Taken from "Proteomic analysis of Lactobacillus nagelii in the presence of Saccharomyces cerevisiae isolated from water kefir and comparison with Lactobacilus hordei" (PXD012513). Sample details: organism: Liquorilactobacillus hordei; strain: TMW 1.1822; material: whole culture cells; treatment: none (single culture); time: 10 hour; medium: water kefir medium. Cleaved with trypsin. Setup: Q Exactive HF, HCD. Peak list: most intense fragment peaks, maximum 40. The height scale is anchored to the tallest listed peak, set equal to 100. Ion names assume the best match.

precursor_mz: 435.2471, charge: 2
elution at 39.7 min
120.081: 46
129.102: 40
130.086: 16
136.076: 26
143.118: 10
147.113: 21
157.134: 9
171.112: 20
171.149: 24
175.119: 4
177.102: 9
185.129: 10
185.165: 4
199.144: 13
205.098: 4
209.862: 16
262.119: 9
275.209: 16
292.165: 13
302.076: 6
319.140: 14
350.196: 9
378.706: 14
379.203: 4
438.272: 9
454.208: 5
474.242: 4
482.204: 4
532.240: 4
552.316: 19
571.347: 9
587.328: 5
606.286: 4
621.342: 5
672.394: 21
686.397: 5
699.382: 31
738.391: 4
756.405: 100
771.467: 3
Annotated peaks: 147.113 (y1) | 275.209 (y2) | 438.272 (y3) | 552.316 (y4) | 699.382 (y5) | 350.196 (y5++) | 756.405 (y6) | 378.706 (y6++) | 171.112 (b2) | 129.102 (y1-H2O) | 130.086 (y1-NH3) | 143.118 (a2) | 177.102 (internal GF-CO) | 205.098 (internal GF) | 262.119 (internal FN) | 292.165 (internal YK) | 319.140 (internal GFN) | 482.204 (internal GFNY) | 120.081 (imm(F)) | 136.076 (imm(Y))
Potential peptides:
1. LGFNYKK (almost certain, 99%)
Modified residues: none; Share of listed intensity explained: 73%; Backbone bonds with an ion: 6 of 6; Protein: Carboxypeptidase (BSQ49_07200, A0A3S6QPQ1); Species: Liquorilactobacillus hordei